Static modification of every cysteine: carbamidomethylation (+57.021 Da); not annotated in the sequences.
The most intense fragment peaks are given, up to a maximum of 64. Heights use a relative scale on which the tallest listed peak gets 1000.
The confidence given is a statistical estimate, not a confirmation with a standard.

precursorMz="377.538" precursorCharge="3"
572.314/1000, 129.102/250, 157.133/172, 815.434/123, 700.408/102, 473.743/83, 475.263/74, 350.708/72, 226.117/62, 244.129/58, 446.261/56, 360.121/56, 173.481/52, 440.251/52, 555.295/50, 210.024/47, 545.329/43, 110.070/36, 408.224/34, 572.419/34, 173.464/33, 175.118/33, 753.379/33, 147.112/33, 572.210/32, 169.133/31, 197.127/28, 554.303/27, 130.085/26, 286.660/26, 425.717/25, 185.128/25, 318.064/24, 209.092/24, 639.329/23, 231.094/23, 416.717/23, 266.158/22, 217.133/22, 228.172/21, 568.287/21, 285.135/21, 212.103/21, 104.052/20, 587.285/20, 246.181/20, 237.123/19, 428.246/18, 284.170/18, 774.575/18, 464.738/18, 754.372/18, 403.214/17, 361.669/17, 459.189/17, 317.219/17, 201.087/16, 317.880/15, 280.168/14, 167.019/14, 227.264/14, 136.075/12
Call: ALMDKPSNVR
Match confidence: 0.99
Chemical formula: C47H83N15O15S
Calculated mass: 1129.5914 Da
Share of listed intensity explained: 55%
Bonds covered: 6 of 9
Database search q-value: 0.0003
Organism: Schizosaccharomyces japonicus
Observed mass: 1129.592 Da
Stretches of unproven order: A1-L2, S7-V9
Annotation:
104.05 → imm M
157.13 → a2
175.12 → y1
185.13 → b2
244.13 → internal-DK
286.66 → y5 2+
350.71 → y6 2+
408.22 → y7 2+
464.74 → y8-H2O 2+
473.74 → y8 2+
475.26 → y4
554.30 → y5-H2O
572.31 → y5
700.41 → y6
815.43 → y7
Probable co-eluting peptide: KVPDM[Oxidation]VEAVK (3+, m/z 377.87): y1 147.11, b2 228.17, y2 246.18, y3 317.22, b4 440.25, y4 446.26, y5 545.33, b5 587.29

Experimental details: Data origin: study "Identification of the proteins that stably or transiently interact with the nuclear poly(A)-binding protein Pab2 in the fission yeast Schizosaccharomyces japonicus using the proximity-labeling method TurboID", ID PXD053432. The material is from Schizosaccharomyces japonicus. Sample details: material: vegetative cells; genotype: Pab2-TurboID fusion; treatment: bait: Pab2-TurboID proximity labeling; extract: streptavidin enrichment of biotinylated proteins. The digestion used trypsin. Peptides were fragmented with HCD and the spectra were recorded on Orbitrap Fusion.